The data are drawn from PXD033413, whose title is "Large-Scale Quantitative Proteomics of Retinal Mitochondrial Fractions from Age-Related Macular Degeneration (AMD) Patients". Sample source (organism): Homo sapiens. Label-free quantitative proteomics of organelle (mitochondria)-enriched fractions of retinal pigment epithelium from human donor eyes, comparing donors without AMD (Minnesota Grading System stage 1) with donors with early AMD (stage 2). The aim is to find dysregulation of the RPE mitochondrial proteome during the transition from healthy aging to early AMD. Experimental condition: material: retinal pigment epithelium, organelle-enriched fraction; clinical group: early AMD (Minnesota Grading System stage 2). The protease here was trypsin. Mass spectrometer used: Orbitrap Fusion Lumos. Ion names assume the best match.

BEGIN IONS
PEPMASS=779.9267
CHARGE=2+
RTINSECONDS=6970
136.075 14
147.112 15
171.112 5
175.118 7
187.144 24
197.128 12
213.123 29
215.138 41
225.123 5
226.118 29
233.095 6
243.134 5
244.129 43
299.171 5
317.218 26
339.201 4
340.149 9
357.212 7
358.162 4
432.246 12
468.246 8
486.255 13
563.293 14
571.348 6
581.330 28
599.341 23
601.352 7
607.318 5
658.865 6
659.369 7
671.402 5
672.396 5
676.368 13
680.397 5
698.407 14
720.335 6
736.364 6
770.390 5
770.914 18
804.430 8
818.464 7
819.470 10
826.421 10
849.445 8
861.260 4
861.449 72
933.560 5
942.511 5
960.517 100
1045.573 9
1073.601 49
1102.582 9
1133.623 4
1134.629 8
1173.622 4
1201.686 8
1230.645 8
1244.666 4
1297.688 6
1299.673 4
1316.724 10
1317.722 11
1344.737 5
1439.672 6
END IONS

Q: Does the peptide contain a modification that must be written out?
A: No reportable modification.

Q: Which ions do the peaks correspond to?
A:
- 147.112: y1 +K
- 317.218: y3 +GL
- 432.246: y4 +D
- 676.368: y6 +LM
- 804.430: y7 +Q
- 861.449: y8 +G
- 960.517: y9 +V
- 1073.601: y10 +I
- 1201.686: y11 +K
- 601.352: y11++
- 1316.724: y12 +D
- 658.865: y12++
- 243.134: b2 +EI
- 358.162: b3 +D
- 486.255: b4 +K
- 599.341: b5 +I
- 698.407: b6 +V
- 942.511: y9-H2O
- 225.123: b2-H2O
- 340.149: b3-H2O
- 468.246: b4-H2O
- 581.330: b5-H2O
- 680.397: b6-H2O
- 215.138: a2
- 571.348: a5
- 171.112: internal GL
- 244.129: internal DK
- 299.171: internal GQL
- 357.212: internal IDK
- 659.369: y12++ isotope
- 1317.722: y12 isotope

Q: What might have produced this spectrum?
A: EIDKIVGQLMDGLK, 99%

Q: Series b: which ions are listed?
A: b2, b3, b4, b5 and b6.